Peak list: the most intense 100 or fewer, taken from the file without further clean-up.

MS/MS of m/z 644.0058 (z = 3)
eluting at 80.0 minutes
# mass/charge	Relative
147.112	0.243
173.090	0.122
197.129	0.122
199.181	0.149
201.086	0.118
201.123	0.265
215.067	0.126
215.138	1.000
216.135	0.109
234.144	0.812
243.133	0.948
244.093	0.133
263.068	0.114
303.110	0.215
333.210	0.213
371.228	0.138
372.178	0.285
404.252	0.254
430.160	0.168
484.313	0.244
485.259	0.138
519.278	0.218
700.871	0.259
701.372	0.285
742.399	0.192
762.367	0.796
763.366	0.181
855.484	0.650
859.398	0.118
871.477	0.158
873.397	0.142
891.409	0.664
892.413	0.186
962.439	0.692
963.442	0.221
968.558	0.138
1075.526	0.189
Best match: IEELKELLAENEDAVSK
Est. probability: 99%
Mods: none | Elemental formula: C83H140N20O32 | Precursor error: +0.7 ppm | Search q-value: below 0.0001 | Precursor neutral mass: 1928.996 Da | Stretches of unproven order: I1-E2, K5-E6, N11-E12
Peak annotations: y1 147.11; int AE-CO 173.09; int AE 201.09; a2 215.14; y2-H2O 216.14; y2 234.14; b2 243.13; int EN 244.09; y3 333.21; int ELK 371.23; b3 372.18; y4 404.25; int NEDA 430.16; int LKEL 484.31; b4 485.26; y5 519.28; b6 742.40; y7 762.37; y7 iso1 763.37; b7 855.48; y8-H2O 873.40; y8 891.41; y8 iso1 892.41; y9 962.44; y9 iso1 963.44; b8 968.56; y10 1075.53

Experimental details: Species in the dataset: Escherichia coli and Bacillus subtilis subsp. subtilis 6051-HGW. The digesting enzyme was trypsin. Fragmentation by HCD; spectra measured on Q Exactive Plus.